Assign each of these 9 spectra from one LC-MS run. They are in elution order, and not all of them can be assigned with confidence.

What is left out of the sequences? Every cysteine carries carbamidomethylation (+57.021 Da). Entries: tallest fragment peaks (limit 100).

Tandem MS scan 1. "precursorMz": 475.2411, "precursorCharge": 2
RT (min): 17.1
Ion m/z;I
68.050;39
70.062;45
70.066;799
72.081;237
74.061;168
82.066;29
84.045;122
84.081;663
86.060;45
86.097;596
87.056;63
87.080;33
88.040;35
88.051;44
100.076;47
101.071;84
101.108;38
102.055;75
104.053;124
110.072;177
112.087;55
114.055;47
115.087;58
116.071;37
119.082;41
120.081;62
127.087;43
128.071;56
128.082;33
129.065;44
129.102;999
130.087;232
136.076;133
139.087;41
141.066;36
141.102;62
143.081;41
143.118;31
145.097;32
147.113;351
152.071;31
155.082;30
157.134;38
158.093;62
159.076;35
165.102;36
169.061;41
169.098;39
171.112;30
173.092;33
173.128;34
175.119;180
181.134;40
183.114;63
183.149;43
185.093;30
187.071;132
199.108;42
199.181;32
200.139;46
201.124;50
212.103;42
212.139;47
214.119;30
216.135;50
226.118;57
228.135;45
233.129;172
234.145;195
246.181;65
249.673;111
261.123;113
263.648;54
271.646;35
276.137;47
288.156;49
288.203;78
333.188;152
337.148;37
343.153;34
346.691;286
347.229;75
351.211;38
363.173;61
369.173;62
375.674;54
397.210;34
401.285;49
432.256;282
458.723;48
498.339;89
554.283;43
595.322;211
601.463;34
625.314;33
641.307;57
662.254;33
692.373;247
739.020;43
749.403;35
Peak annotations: [(70.066, "imm P"), (72.081, "imm V"), (84.045, "imm E-H2O"), (102.055, "a1"), (112.087, "imm R-NH3"), (136.076, "imm Y"), (158.093, "y1-NH3"), (159.076, "a2"), (169.061, "b2-H2O"), (175.119, "y1"), (187.071, "b2"), (226.118, "int GAP"), (333.188, "y3"), (337.148, "b4-H2O"), (346.691, "y6 2+"), (432.256, "y4"), (595.322, "y5"), (692.373, "y6")]
Assignment: EGAPYVASR (90%)
Intensity explained: 31%; Organism: Anaerostipes caccae; Residues the ladder does not order: E1-G2, A7-S8

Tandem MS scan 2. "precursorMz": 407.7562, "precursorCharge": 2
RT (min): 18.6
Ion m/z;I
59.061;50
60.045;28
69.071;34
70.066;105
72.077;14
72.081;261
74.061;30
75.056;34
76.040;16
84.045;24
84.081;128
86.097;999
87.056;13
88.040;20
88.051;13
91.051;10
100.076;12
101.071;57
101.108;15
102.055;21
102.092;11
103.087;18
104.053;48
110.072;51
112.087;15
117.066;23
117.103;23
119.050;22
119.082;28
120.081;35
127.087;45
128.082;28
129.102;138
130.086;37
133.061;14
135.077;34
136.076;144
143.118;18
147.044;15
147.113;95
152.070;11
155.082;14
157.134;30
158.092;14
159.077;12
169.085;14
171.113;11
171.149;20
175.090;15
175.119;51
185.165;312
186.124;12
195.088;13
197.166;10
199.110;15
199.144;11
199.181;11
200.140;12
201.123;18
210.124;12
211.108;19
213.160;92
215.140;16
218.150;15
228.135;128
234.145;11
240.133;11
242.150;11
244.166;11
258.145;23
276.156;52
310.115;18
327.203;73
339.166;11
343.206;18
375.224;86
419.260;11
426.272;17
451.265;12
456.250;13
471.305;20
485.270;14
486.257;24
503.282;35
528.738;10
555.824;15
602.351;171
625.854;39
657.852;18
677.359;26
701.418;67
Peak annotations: [(72.081, "imm V"), (84.045, "imm E-H2O"), (84.081, "imm K-NH3"), (86.097, "imm L/I"), (101.071, "imm Q"), (101.108, "imm K"), (102.055, "imm E"), (129.102, "y1-H2O"), (130.086, "y1-NH3"), (147.113, "y1"), (171.149, "int VV-CO"), (185.165, "a2"), (199.144, "int VV"), (200.140, "int VQ-CO"), (213.160, "b2"), (228.135, "int VQ"), (258.145, "y2-H2O"), (276.156, "y2"), (327.203, "int VVQ"), (375.224, "y3"), (426.272, "int VVQV"), (485.270, "y4-H2O"), (486.257, "y4-NH3"), (503.282, "y4"), (602.351, "y5"), (701.418, "y6")]
Assignment: IVVQVEK (98%)
Intensity explained: 66%; Organism: Anaerostipes caccae; Residues the ladder does not order: none

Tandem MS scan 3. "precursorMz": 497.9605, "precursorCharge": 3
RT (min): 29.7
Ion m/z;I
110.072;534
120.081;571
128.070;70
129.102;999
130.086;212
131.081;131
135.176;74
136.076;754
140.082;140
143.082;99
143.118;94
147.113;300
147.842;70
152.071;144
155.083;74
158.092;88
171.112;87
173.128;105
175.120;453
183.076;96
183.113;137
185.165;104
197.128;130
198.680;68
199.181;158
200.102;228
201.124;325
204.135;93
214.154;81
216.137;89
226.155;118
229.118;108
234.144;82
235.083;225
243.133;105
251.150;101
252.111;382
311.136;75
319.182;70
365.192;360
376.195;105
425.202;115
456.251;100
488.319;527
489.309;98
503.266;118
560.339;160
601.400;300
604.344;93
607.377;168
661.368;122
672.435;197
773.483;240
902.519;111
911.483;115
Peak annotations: [(110.072, "imm H"), (158.092, "y1-NH3"), (175.120, "y1"), (235.083, "b2-NH3"), (252.111, "b2"), (365.192, "b3"), (488.319, "y4"), (601.400, "y5"), (672.435, "y6"), (773.483, "y7"), (902.519, "y8")]
Assignment: NHIPKETALSLLR (99%)
Intensity explained: 32%; Organism: Anaerostipes caccae; Residues the ladder does not order: N1-H2, P4-K5, S10-L12

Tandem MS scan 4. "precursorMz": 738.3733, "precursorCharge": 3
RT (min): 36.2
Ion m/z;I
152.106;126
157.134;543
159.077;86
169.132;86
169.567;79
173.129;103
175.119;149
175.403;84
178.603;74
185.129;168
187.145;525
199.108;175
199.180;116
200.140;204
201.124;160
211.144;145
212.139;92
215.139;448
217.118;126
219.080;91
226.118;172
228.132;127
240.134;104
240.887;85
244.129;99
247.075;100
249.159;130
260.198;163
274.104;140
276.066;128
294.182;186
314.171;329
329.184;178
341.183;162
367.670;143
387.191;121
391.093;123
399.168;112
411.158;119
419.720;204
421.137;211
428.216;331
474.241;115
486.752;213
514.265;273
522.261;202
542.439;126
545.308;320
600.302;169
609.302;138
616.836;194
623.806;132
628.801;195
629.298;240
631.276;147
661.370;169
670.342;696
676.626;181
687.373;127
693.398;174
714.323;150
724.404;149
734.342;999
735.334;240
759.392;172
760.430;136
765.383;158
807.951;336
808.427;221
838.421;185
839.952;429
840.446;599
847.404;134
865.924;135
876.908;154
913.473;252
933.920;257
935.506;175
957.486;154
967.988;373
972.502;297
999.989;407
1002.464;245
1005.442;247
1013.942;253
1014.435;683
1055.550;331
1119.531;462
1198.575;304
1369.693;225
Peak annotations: no assignments
Assignment: not identified

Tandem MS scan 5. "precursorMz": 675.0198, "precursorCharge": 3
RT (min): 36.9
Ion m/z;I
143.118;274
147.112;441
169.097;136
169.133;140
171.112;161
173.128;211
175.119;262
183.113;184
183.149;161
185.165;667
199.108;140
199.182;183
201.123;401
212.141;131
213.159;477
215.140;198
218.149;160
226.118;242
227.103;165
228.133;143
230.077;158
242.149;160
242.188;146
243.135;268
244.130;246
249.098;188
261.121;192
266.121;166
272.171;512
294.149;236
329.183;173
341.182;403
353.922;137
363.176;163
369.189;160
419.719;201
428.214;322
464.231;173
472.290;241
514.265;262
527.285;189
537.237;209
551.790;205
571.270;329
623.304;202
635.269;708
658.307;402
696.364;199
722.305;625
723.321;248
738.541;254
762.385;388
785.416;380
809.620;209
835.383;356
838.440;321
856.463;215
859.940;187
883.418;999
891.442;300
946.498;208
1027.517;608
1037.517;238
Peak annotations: [(147.112, "y1"), (242.188, "b2"), (294.149, "y2"), (571.270, "y5-CH4SO"), (635.269, "y5"), (658.307, "y6-CH4SO"), (722.305, "y6"), (835.383, "y7"), (856.463, "b15-H2O 2+"), (891.442, "y15 2+")]
Assignment: IKDNLKLDFTISPEDM[+15.9949]K (80%)

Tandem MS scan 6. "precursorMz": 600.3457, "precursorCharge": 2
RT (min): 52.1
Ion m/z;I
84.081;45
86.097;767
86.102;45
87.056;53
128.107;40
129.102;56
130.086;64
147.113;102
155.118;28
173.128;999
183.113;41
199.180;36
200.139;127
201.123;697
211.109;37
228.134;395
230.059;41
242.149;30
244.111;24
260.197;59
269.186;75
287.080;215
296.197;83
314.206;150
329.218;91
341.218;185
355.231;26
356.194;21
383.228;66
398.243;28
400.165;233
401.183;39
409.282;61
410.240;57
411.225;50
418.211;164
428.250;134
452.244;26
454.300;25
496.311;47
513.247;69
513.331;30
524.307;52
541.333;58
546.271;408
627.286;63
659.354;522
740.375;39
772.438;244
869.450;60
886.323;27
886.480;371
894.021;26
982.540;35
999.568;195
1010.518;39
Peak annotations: no assignments
Assignment: no confident match

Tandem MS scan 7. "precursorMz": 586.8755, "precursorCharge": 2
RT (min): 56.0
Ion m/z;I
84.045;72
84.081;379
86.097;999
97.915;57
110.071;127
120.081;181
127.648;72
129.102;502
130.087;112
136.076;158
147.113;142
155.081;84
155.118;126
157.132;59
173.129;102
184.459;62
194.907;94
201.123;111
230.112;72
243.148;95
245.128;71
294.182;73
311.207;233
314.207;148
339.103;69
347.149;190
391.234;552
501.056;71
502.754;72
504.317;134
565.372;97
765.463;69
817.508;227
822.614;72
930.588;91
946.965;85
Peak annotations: no assignments
Assignment: unknown

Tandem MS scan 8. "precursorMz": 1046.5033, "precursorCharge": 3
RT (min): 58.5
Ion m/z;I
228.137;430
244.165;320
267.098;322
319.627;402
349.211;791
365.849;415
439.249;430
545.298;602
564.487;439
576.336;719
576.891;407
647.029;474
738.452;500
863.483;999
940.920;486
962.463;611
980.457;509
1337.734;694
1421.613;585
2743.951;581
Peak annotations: [(349.211, "y3"), (576.336, "y6"), (863.483, "y9"), (962.463, "b10"), (1337.734, "y13"), (1421.613, "b15")]
Assignment: NPVTTGSGTFGSGEEYSEFVDLSSLGAVTTK (60%)

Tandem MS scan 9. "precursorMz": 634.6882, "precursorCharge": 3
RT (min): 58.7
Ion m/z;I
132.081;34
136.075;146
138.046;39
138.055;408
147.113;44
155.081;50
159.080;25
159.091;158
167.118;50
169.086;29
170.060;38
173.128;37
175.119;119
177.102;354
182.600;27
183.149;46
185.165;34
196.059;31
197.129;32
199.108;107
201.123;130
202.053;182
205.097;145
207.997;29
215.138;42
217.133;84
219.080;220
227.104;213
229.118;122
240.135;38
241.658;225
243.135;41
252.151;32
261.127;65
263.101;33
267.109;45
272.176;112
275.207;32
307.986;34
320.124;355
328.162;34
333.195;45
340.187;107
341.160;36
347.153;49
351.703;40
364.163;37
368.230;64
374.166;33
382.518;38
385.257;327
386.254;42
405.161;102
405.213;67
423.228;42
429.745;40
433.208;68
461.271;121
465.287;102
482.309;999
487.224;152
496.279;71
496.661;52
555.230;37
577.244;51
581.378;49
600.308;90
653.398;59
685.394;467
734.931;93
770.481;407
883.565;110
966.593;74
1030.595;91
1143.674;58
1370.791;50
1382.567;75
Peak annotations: no assignments
Assignment: unknown
Several fragments fit a peptide of similar m/z: GFDIVPEIM[+15.9949]IPLVGEKK/3 at m/z 634.36, with y1 147.113, b2 205.097, y2 275.207, b3 320.124, b4 433.208, y4 461.271, y7 770.481, y8 883.565, y9 1030.595, y10 1143.674

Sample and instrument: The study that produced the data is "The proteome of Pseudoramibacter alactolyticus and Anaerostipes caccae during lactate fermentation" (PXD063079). The study covers Anaerostipes caccae and Pseudoramibacter alactolyticus. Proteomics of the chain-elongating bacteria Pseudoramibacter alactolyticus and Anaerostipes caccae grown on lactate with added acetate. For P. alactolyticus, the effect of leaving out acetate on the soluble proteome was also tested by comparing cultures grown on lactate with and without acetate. Mid-exponential cell pellets lysed by bead beating in deoxycholate/B-PER, TCA precipitation, reduction/alkylation, trypsin digestion, C18 tip cleanup; label-free nanoLC-MS/MS on Q Exactive, C18, positive mode, Top10 DDA. The sample: material: cells; time: mid-exponential phase. The peptides come from proteins digested with trypsin. Instrument: Q Exactive (fragmentation by HCD).